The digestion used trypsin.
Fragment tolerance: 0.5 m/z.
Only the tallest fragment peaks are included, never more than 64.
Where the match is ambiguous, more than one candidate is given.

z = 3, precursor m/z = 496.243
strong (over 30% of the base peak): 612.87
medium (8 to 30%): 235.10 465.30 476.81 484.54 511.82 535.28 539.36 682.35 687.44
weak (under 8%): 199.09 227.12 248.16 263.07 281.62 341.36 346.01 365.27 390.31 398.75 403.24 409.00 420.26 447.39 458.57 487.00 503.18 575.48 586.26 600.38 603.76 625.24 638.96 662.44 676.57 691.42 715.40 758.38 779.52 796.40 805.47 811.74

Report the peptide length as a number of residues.
Peptide length = 13 residues.

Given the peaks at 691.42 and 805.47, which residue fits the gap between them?
The residue matching the gap of 114.05 is asparagine (N), residue mass 114.04.

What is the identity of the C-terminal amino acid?
K, that is, lysine.

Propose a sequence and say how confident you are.
HLTIPENFDGDTK, probability 99%

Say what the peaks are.
281.62 b5^2, 398.75 y7^2, 420.26 y4, 447.39 b4-18, 465.30 b4, 476.81 b8^2, 511.82 y9^2, 535.28 y5, 682.35 y6, 691.42 b6, 796.40 y7, 805.47 b7

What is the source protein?
Uncharacterized protein SAV1921 (SAV1921, Q99SW6), residues 230 to 242.